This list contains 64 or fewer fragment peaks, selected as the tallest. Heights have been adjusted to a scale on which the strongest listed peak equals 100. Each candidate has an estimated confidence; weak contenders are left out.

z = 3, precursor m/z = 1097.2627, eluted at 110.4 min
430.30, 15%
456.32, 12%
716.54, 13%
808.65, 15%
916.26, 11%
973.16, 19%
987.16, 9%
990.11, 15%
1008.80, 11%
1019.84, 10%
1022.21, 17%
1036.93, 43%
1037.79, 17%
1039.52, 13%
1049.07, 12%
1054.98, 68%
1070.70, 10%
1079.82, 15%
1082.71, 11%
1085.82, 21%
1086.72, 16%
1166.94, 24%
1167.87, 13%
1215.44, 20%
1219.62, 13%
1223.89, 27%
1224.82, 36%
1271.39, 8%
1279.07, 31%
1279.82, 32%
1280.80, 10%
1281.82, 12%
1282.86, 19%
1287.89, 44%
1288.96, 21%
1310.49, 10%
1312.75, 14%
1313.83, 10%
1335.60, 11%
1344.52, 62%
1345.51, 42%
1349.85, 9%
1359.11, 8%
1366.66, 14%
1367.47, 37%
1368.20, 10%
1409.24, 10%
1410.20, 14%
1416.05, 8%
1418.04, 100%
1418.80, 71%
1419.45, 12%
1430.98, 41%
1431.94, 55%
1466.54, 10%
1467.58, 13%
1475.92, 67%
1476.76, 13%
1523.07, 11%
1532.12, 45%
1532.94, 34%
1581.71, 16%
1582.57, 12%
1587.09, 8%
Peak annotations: 430.30 y4; 1312.75 y13; 808.65 y15 2+; 1036.93 y20 2+; 1166.94 y22 2+; 1223.89 y23 2+; 1287.89 y24 2+; 1344.52 y25 2+; 1418.04 y26 2+; 1532.12 y28 2+; 1581.71 y29 2+; 1054.98 y29 3+; 456.32 b4; 716.54 b6; 916.26 b16 2+; 1224.82 b22 2+; 1281.82 b23 2+; 1310.49 b24 2+; 1366.66 b25 2+; 1430.98 b26 2+; 1019.84 b28 3+; 1313.83 y13 13C
Candidates, best first:
* KVIDFLQNEMGATNIRFPETSGIGIKPVSK, probability 99%
Elemental formula: C147H241N39O44S; Calculated monoisotopic mass: 3288.7540 Da; Error: +3.7 ppm; Matched intensity: 44%; Cleavages seen: 17 of 29; Source protein: Isocitrate dehydrogenase [NADP] (icd, P65099); Species: Staphylococcus aureus

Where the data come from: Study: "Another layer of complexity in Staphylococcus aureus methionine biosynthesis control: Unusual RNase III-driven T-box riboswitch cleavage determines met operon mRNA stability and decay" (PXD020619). Material from Staphylococcus aureus subsp. aureus str. Newman was analysed. Sample details: strain: Newman; material: cells; medium: chemically defined medium without methionine; treatment: methionine addition after methionine deprivation; dose: 10 mM methionine; time: 240 min after methionine addition; method: Orbitrap Elite, label-free. Digestion: trypsin. Fragmentation used: CID. MS2 resolution: low (0.5 m/z tolerance).